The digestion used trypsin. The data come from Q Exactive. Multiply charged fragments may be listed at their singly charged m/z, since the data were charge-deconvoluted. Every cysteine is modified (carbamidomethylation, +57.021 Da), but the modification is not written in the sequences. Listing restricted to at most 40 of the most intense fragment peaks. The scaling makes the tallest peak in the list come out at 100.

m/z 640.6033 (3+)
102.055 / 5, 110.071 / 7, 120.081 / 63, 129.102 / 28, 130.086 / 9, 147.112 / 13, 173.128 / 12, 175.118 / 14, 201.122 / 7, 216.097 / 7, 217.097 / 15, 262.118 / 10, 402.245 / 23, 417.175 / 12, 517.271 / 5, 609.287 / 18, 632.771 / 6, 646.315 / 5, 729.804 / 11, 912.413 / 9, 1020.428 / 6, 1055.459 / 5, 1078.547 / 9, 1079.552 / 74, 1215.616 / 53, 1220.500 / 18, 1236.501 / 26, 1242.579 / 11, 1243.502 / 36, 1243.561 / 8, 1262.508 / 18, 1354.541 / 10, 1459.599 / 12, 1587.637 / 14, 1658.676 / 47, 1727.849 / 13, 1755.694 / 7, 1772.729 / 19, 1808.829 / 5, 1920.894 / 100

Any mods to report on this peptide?
Negative.

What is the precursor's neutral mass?
1918.788 Da, where the mass equals 3 times (m/z − 1.00728).

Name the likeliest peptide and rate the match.
FNAESQGCNHEEDAGVR, very high

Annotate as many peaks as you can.
| m/z | ion |
|---|---|
| 102.055 | immonium E |
| 110.071 | immonium H |
| 120.081 | immonium F |
| 175.118 | y1 |
| 262.118 | b2 |
| 402.245 | y4 |
| 517.271 | y5 |
| 646.315 | y6 |
| 729.804 | y13++ |
| 912.413 | y8 |
| 1243.502 | y11 |
| 1354.541 | y12-NH3 |
| 1587.637 | y14 |
| 1658.676 | y15 |
| 1755.694 | y16-NH3 |
| 1772.729 | y16 |

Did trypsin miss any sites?
There are none.

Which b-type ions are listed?
b2.

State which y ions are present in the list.
y1, y4, y5, y6, y8, y11, y13, y14, y15 and y16.

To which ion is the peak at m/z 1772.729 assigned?
m/z 1772.729 = y16; the last 16 residues (NAESQGCNHEEDAGVR), charge 1+.